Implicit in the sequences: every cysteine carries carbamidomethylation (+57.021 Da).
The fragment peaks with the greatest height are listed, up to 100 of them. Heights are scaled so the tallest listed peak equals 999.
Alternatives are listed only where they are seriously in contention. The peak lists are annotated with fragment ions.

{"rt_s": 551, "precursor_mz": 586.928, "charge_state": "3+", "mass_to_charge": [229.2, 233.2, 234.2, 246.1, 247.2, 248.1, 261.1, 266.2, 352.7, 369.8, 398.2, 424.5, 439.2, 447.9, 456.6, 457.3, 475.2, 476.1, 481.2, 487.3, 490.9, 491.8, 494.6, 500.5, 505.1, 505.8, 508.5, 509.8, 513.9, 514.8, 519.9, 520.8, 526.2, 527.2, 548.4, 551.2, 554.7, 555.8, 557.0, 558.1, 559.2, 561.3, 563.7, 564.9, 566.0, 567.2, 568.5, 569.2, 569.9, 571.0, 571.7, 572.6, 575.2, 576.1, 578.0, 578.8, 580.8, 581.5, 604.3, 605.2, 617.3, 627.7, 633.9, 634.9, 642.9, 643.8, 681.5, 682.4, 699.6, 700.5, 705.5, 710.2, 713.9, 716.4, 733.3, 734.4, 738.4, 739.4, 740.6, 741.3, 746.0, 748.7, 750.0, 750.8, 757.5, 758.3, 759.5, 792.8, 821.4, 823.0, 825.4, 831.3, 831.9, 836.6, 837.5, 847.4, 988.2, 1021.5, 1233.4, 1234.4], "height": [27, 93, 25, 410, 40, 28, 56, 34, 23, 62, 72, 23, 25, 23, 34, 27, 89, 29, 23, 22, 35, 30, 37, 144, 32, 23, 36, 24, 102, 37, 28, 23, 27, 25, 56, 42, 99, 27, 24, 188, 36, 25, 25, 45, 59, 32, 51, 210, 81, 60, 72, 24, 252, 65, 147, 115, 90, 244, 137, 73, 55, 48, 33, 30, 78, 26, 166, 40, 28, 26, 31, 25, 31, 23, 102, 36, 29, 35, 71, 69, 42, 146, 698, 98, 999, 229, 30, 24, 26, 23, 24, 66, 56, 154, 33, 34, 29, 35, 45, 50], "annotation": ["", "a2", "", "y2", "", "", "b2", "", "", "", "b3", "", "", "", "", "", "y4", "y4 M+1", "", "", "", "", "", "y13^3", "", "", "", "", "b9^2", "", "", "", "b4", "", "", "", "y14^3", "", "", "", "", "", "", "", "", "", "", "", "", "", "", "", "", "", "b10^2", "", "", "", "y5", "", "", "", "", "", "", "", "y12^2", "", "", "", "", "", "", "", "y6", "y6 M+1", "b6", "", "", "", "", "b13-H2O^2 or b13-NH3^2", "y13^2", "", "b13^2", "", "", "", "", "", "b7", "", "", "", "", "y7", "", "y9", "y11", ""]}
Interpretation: PYHKPDSSNEENDAR
Estimated probability: 99%
Chemical formula: C72H107N23O29 | Intensity explained: 47% | Cleavages seen: 11 of 14 | Observed mass: 1757.762 Da

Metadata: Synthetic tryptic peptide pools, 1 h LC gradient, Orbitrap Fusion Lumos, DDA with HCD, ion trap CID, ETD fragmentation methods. Fragmentation type: CID. Low-resolution MS/MS; allow 0.5 m/z on fragment masses. Origin: chemical peptide synthesis.